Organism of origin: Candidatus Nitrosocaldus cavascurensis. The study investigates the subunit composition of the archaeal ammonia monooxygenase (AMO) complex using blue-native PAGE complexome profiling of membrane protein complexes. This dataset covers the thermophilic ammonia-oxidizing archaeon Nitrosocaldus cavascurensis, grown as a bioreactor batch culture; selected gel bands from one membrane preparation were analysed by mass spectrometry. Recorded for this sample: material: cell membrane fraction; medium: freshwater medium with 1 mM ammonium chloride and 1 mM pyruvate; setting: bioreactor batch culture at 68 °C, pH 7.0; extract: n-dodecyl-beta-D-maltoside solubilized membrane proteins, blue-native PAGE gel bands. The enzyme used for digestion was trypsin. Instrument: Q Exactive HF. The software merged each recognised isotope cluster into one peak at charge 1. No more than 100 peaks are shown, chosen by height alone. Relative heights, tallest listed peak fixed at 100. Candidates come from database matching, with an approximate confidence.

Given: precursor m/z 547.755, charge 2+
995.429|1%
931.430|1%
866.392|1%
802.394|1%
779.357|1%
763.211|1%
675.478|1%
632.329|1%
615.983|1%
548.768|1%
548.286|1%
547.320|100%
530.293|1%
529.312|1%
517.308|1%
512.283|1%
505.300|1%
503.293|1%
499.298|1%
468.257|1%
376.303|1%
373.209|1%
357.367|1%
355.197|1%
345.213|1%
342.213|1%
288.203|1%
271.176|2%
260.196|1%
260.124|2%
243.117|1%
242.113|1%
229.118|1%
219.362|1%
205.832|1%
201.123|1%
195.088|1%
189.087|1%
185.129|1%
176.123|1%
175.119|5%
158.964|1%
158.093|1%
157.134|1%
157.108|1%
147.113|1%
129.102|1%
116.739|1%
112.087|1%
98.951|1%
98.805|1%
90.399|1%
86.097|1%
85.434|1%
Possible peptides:
1) VESM(+15.99)DQEIK - 99%
Calculated mass: 1093.4961 Da | Bonds covered: 6 of 8 | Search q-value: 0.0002 | Neutral mass: 1093.495 Da | Order taken from the database: D5-E7
Interpreted peaks: imm L/I 86.097, y1-H2O 129.102, y1 147.113, a2 201.123, b2 229.118, y2 260.196, y5 632.329, y6 779.357, y7-CH4SO 802.394, y7 866.392, y8-CH4SO 931.430, y8 995.429